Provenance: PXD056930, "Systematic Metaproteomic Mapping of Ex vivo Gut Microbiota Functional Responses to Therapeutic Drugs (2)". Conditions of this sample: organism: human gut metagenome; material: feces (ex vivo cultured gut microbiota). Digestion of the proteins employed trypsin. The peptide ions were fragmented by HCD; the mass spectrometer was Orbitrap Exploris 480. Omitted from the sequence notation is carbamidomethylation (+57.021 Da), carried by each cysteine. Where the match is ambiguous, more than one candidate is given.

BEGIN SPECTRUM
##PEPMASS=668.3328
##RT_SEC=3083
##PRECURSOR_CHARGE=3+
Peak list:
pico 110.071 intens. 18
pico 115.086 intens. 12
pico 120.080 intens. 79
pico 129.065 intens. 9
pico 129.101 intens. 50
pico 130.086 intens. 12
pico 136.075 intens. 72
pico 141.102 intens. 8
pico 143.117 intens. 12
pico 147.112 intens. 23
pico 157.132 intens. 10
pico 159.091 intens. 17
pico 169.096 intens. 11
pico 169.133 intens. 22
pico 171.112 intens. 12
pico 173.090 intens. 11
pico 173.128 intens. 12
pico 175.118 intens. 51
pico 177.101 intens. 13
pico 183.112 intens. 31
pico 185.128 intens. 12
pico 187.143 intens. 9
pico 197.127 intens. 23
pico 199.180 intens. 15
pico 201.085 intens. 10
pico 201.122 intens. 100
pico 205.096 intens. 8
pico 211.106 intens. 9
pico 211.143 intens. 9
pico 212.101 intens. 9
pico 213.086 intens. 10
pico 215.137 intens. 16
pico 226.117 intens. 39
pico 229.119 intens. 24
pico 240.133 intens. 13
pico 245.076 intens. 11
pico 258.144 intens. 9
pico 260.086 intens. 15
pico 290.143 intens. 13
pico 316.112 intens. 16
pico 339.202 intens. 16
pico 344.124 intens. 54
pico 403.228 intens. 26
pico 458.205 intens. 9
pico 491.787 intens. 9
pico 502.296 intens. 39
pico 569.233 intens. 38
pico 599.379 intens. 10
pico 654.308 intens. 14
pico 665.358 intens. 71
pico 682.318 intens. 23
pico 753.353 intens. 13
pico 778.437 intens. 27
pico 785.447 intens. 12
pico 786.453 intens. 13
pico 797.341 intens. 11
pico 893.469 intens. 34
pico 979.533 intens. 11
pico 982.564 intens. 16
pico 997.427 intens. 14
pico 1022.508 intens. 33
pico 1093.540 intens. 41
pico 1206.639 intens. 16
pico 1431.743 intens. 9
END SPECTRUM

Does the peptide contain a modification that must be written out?
No, there is none to report.

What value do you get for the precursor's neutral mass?
The neutral mass is 2001.977 Da, from (m/z − 1.00728) × 3.

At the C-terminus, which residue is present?
It is arginine (R).

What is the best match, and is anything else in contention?
  EVPMDPQLAEDIYVLDR	0.99

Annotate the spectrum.
mz,ion
175.118,y1 +R
290.143,y2 +D
403.228,y3 +L
502.296,y4 +V
665.358,y5 +Y
778.437,y6 +I
893.469,y7 +D
1022.508,y8 +E
1093.540,y9 +A
1206.639,y10 +L
1431.743,y12 +PQ
229.119,b2 +EV
797.341,b7
211.106,b2-H2O
201.122,a2
157.132,LA-CO internal
169.133,VP-CO internal
173.090,AE-CO internal
185.128,LA internal
197.127,VP internal
201.085,AE internal
213.086,DP internal
226.117,PQ internal
245.076,ED internal
316.112,AED internal
339.202,PQL internal
344.124,PMD internal
569.233,PMDPQ internal
654.308,PQLAED internal
682.318,PMDPQL internal
136.075,immonium Y

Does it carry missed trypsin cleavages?
No, none.

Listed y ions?
y1, y2, y3, y4, y5, y6, y7, y8, y9, y10 and y12.

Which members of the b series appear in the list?
b2 and b7.